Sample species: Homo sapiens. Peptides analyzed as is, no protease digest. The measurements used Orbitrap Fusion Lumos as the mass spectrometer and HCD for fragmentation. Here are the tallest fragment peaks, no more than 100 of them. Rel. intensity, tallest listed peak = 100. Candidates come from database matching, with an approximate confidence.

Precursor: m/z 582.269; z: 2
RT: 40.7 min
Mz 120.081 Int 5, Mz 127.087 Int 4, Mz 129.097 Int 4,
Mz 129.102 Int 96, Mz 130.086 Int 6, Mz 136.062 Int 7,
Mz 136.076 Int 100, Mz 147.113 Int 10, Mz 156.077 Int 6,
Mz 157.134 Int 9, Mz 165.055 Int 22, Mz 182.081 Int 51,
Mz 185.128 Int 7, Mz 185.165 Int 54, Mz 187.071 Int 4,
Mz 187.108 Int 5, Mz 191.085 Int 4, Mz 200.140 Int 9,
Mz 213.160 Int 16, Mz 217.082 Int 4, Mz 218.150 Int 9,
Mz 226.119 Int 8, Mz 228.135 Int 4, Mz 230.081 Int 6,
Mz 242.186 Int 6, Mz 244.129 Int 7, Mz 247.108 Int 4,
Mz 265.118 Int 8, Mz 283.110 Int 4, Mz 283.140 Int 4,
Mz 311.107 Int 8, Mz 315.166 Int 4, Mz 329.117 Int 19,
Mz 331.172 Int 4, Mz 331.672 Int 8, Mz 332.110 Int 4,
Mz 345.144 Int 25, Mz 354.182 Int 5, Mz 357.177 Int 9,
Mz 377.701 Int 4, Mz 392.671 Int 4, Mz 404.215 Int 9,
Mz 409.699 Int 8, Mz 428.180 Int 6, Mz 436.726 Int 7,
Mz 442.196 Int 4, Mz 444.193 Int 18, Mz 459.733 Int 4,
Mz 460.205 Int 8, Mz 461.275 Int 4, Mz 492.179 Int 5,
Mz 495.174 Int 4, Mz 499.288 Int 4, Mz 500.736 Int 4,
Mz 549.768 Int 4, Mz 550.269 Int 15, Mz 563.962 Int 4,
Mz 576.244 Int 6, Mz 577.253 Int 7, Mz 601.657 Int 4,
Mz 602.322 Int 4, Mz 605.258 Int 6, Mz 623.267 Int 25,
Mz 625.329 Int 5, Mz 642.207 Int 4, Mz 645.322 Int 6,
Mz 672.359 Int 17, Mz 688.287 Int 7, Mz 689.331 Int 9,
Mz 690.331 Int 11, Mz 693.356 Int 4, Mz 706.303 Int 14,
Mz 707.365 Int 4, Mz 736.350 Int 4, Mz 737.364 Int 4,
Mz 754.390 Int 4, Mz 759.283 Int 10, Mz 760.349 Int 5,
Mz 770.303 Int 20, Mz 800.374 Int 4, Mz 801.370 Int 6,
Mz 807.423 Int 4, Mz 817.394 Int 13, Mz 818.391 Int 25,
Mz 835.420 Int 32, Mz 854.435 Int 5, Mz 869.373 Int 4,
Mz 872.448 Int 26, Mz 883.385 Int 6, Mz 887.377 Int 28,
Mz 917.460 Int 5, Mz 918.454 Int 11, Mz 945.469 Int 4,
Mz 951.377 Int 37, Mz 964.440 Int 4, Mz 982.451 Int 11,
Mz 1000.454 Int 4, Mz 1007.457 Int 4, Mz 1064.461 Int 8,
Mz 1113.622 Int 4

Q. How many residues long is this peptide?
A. 9 residues.

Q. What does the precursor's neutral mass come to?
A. Subtract 1.00728 from the m/z and multiply the result by 2: 1162.523 Da.

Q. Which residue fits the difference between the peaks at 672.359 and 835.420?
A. A gap of 163.061 fits tyrosine (Y), residue mass 163.063.

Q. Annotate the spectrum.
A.
  136.076 imm. Y
  182.081 y1
  185.165 a2
  213.160 b2
  265.118 y2-CH4SO
  311.107 y2-H2O
  329.117 y2
  332.110 int. SED
  409.699 b7-NH3^2
  428.180 y3-CH4SO
  460.205 int. KSED
  492.179 y3
  495.174 int. SEDY
  550.269 parent-CH4SO^2
  672.359 b6
  759.283 y6-CH4SO
  807.423 a7
  818.391 b7-NH3
  835.420 b7
  887.377 y7-CH4SO
  918.454 b8-CH4SO
  951.377 y7
  964.440 b8-H2O
  982.451 b8
  1064.461 y8

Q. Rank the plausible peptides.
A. VIKSEDYM(ox)Y
Assignment confidence: confident, 99%

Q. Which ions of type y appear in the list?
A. y1, y2, y3, y7 and y8.

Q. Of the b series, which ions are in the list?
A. b2, b6, b7 and b8.

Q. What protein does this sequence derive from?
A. Paired amphipathic helix protein Sin3a (SIN3A, Q96ST3), residues 1179 to 1187.

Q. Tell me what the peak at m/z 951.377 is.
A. m/z 951.377 is y7: the last 7 residues (KSEDYMY), charge 1+.